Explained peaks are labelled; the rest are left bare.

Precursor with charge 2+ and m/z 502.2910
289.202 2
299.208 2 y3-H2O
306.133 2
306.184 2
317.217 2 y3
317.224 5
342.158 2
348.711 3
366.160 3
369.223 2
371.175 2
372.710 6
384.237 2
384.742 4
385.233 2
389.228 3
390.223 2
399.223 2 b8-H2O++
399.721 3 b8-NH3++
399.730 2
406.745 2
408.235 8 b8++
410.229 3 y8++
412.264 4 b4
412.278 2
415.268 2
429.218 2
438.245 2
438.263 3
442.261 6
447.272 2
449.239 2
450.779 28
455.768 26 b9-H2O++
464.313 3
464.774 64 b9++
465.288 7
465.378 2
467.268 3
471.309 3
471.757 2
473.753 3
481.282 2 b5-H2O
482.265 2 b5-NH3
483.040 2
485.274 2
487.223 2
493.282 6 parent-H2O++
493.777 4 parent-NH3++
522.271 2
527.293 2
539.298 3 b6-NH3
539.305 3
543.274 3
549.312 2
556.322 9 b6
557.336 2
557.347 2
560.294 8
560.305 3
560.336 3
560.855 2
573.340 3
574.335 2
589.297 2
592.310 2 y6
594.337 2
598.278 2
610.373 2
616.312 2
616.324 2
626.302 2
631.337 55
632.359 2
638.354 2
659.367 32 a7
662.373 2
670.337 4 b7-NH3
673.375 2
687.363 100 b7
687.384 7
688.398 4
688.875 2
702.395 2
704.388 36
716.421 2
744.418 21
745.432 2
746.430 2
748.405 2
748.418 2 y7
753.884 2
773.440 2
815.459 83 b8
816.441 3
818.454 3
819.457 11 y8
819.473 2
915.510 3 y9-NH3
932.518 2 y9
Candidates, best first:
1. ALARSGMKIG 99%
Modifications: none; Molecular formula: C42H78N14O12S; Theoretical neutral mass: 1002.5644 Da; Precursor error: +3.0 ppm; Explained intensity: 54%; Bonds covered: 8 of 9; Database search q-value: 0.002; Source protein: Small ribosomal subunit protein uS11 (Rps14, P62264); Neutral mass: 1002.567 Da

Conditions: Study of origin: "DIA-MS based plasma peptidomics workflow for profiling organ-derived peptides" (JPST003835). Species: Mus musculus. Keep in mind that nobody digested this sample with a protease before measuring it. Instrument used: timsTOF HT.